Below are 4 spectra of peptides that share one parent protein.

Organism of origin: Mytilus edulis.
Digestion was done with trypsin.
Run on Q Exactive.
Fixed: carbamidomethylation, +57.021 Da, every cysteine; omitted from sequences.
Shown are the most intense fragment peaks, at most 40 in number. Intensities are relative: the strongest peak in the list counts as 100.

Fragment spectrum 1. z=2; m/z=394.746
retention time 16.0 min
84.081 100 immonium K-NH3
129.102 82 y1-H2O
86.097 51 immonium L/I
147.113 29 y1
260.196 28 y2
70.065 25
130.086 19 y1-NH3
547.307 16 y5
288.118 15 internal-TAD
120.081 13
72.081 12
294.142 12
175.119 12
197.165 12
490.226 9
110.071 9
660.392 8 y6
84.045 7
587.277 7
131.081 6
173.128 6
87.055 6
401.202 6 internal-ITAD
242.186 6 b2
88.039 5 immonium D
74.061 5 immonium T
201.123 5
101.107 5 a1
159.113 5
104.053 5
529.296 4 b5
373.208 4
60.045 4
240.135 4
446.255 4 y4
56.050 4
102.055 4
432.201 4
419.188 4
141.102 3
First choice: KITADLK (probable) / KLTEGLK (unlikely)
More than one peptide fits the precursor and some of the fragments.

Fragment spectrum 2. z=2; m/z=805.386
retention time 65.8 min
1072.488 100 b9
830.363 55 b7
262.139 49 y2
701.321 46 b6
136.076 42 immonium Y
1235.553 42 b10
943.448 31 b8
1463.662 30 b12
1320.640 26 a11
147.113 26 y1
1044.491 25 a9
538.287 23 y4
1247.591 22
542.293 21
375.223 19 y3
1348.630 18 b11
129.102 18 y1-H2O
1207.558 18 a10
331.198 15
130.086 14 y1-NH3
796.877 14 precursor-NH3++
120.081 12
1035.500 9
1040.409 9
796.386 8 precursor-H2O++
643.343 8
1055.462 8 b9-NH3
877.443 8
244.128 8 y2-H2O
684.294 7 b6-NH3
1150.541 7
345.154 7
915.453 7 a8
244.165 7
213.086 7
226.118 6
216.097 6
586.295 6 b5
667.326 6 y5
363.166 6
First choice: RQETADELEYLDK (confident)

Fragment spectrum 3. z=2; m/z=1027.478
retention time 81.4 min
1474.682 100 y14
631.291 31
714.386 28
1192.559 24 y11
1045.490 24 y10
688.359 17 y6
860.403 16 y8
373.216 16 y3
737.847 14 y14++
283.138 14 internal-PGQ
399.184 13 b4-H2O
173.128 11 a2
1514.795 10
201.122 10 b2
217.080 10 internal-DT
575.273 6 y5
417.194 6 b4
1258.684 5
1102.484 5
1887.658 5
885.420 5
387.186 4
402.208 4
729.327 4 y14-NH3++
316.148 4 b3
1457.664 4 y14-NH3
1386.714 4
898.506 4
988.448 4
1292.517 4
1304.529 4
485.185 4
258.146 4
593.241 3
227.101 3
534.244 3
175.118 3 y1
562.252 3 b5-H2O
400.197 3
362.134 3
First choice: TVDTYPGQFGQGDISDTPR (confident)

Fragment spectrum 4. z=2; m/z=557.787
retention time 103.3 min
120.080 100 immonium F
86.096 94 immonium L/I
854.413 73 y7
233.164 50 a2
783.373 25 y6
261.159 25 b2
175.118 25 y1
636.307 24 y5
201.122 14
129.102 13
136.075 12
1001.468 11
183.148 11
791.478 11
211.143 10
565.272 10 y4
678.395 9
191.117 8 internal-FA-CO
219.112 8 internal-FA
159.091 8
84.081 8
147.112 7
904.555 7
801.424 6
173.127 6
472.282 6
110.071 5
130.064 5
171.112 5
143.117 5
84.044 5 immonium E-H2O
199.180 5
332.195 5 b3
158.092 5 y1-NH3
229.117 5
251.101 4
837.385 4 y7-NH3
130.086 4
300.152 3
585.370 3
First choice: LFAFANFER (confident)

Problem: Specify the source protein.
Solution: MFN2 (MEDL_27245, A0A8S3RX23).

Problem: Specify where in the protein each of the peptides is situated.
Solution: TVDTYPGQFGQGDISDTPR (7-25), LFAFANFER (336-344), KITADLK (368-374), RQETADELEYLDK (395-407).

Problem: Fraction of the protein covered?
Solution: 6% of the protein: 48 of 756 residues.